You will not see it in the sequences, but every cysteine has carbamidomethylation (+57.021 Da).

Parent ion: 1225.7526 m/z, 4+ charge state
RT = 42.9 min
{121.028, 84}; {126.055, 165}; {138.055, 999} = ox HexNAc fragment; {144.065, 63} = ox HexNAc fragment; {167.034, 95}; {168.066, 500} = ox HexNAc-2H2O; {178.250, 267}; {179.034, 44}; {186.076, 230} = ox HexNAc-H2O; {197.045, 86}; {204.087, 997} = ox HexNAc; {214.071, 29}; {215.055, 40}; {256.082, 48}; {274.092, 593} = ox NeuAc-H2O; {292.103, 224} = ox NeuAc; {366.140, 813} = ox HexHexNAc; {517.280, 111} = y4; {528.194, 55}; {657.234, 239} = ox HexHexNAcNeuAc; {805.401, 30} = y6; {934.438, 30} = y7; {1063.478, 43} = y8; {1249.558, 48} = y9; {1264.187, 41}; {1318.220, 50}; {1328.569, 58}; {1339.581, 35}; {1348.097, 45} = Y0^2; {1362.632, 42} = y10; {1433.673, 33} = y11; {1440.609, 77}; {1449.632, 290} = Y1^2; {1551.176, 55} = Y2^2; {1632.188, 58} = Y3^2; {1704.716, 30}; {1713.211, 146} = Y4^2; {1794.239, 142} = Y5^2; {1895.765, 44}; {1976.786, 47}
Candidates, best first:
  ELPGVCN(HexNAc4Hex5NeuAc2)ETMMALWEECKPCLK (probable, 90%)
Modified residues: an N-glycan of composition HexNAc4Hex5NeuAc2 on N7 | Error: +2.1 ppm | Backbone bonds with an ion: 7 of 21 | Protein's organism: Homo sapiens | Residues whose order the peaks leave open: E1-M11, C17-K18, P19-K22

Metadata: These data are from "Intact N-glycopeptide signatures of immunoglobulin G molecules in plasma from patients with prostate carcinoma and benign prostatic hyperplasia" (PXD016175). The sample derives from Homo sapiens. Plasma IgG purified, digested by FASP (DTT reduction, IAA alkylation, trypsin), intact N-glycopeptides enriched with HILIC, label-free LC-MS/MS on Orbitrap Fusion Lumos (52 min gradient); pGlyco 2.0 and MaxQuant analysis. Enzyme: trypsin. Tandem mass spectra were obtained on Orbitrap Fusion Lumos by means of HCD fragmentation.